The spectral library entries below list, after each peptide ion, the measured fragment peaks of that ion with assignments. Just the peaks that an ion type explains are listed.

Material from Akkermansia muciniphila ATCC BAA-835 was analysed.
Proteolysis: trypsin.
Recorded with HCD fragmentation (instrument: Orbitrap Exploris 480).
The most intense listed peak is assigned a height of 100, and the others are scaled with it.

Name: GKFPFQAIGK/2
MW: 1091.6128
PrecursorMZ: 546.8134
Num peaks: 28
101.071 5 immonium Q
120.081 14 immonium F
129.102 86 y1-H2O+
130.086 3 y1-NH3+
147.113 6 y1+
169.097 7 b2-NH3+
186.124 56 b2+
204.134 12 y2+
217.134 5 int FP-CO
245.128 4 int FP
305.200 5 a3+
315.182 27 b3-H2O+
316.164 4 b3-NH3+
317.218 5 y3+
333.192 38 b3+
373.186 13 int PFQ
380.721 14 y7++
388.256 9 y4+
444.224 31 int PFQA
454.257 8 y8++
499.291 3 y5-NH3+
516.316 7 y5+
520.256 3 int FPFQ
557.308 15 int PFQAI
614.332 3 int PFQAIG
663.383 11 y6+
760.435 100 y7+
907.504 40 y8+
Chance of being right: 99%